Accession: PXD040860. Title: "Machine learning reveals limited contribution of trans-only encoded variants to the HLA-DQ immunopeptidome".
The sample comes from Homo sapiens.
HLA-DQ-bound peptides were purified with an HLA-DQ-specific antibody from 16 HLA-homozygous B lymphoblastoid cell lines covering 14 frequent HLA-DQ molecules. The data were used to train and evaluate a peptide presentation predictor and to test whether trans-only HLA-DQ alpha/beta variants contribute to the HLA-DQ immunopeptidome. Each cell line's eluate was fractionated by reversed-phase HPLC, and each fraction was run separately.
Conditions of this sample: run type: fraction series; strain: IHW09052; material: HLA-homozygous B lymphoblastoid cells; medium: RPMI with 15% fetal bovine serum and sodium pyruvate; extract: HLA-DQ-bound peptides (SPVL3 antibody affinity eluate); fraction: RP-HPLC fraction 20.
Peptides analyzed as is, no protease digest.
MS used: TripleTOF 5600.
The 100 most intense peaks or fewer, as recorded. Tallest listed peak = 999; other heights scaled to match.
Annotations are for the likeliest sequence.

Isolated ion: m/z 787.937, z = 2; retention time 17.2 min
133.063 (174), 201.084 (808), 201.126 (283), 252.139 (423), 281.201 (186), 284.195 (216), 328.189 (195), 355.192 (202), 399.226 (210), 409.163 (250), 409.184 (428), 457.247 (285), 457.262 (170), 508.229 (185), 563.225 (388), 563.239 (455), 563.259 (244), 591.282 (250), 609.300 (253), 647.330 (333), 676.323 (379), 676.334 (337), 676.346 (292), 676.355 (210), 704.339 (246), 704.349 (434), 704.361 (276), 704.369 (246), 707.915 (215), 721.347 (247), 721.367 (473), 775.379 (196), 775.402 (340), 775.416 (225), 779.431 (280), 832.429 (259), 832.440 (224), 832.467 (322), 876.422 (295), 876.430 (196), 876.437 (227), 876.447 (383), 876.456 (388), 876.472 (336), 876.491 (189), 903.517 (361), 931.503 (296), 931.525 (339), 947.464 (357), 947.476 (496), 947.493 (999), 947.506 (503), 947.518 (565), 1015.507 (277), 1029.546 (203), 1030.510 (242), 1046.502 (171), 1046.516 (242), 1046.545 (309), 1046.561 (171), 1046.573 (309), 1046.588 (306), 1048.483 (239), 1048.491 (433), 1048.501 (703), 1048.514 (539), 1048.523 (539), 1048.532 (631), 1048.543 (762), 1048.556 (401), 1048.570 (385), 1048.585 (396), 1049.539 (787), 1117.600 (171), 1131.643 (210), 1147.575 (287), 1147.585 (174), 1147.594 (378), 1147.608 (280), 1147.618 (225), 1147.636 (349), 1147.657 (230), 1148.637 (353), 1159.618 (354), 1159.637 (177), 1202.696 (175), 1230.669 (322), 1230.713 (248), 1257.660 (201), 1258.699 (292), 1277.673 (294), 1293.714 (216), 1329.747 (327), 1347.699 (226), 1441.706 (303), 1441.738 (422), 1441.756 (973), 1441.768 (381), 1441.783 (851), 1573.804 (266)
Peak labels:
b7	704.349
a9	903.517
b11	1159.618
b6	647.330
b13	1329.747
b10	1046.545
b9	931.503
b12	1258.699
b9-H2O^2	457.247
p-NH3^2	779.431
b8	832.440
y4-NH3	399.226
a7	676.355
y1	133.063
Peptide call: RAAFNSGKVDIVAIN (prob. 90%)
Elemental formula: C69H115N21O21; Calculated mass: 1573.8576 Da; Intensity explained: 12%; Cleavages seen: 9 of 14; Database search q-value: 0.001; Source protein: Glyceraldehyde-3-phosphate dehydrogenase (GAPDH, P04406); Protein positions: 20-34; Protein's organism: Homo sapiens; Precursor neutral mass: 1573.859 Da; Order not shown by the fragments: R1-S6